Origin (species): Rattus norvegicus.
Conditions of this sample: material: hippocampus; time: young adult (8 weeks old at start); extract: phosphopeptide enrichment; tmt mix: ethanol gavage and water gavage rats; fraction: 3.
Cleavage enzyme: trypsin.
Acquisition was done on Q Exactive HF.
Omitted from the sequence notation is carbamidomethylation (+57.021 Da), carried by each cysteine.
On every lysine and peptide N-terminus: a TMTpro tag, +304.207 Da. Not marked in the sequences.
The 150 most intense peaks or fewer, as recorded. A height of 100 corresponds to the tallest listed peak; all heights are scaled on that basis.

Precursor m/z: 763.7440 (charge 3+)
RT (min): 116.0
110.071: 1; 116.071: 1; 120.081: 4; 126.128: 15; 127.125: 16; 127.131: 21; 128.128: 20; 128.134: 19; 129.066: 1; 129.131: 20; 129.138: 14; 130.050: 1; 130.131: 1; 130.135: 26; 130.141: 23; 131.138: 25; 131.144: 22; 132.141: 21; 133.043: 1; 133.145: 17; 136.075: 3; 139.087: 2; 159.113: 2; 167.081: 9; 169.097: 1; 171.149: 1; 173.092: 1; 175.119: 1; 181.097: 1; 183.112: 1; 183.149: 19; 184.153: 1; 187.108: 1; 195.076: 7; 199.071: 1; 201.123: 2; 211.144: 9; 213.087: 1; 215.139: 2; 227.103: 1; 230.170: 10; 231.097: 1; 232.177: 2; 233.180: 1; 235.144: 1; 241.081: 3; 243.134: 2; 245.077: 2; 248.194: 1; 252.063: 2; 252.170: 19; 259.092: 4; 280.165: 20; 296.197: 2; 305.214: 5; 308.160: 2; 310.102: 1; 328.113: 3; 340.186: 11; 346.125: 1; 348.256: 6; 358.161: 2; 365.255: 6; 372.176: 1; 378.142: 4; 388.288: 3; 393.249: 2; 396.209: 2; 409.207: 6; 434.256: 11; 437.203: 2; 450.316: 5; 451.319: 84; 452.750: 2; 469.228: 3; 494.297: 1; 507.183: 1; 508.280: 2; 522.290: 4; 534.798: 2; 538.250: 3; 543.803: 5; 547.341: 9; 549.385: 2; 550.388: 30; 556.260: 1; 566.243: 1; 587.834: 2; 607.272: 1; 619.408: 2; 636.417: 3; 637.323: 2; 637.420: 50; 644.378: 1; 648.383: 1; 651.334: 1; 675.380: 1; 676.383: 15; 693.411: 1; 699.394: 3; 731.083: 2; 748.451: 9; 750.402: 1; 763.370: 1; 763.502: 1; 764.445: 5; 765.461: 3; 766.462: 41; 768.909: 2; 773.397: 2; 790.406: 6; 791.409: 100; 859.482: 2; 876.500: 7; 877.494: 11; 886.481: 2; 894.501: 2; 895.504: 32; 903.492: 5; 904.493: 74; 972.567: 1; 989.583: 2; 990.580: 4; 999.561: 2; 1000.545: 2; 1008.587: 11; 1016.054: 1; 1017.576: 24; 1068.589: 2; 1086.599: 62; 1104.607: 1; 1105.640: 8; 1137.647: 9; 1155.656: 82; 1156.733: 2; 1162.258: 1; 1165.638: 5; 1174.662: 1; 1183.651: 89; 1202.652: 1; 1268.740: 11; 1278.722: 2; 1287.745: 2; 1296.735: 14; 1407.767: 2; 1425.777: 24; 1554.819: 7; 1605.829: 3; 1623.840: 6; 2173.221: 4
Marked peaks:
b4 791.409
b8-98 1183.651
y1 451.319
b5 904.493
b7-98 1086.599
y3 637.420
y4 766.462
y5 895.504
y2 550.388
reporter ion 130.135
reporter ion 131.138
b10-98 1425.777
b6 1017.576
reporter ion 130.141
reporter ion 131.144
reporter ion 132.141
reporter ion 127.131
reporter ion 128.128
reporter ion 129.131
reporter ion 128.134
int. PL-28 183.149
reporter ion 133.145
reporter ion 127.125
reporter ion 126.128
b3 676.383
b9-98 1296.735
reporter ion 129.138
y5-18 877.494
y6 1008.587
int. PLE 340.186
b1 434.256
int. PL 211.144
y4-18 748.451
b2 547.341
y7 1105.640
a5 876.500
b11-98 1554.819
cleaved tag 305.214
int. LS[+79.9663]P 378.142
int. EE 259.092
y6-18 990.580
int. PLEE 469.228
int. EES-18 328.113
int. EE-18 241.081
a6 989.583
b4-18 773.397
int. LE 243.134
b5-18 886.481
int. SV-28 159.113
int. ED 245.077
y9-98 1287.745
parent-98^3 731.083
y8-98^2 587.834
int. LED 358.161
int. LE-28 215.139
y3-18 619.408
b6-18 999.561
int. EE-28 231.097
int. PLEES 556.260
int. S[+79.9663]PLE 507.183
int. EES 346.125
reporter ion 130.131
y9-98^2 644.378
int. PL-28 iso1 184.153
int. LEE 372.176
int. SV 187.108
y8-98 1174.662
a3 648.383
int. SV-18 169.097
Rank 1: ELEDLLS[+79.9663]PLEESVK, 0.99
Modified residues: phosphorylation on S7
Precursor error: +2.3 ppm
Bonds covered: 13 of 13
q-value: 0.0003
From protein: Nuclear pore glycoprotein p62 (Nup62, P17955)
Location: 405-418
Species: Rattus norvegicus
Precursor neutral mass: 2288.210 Da
Order not fixed by the main ion series: none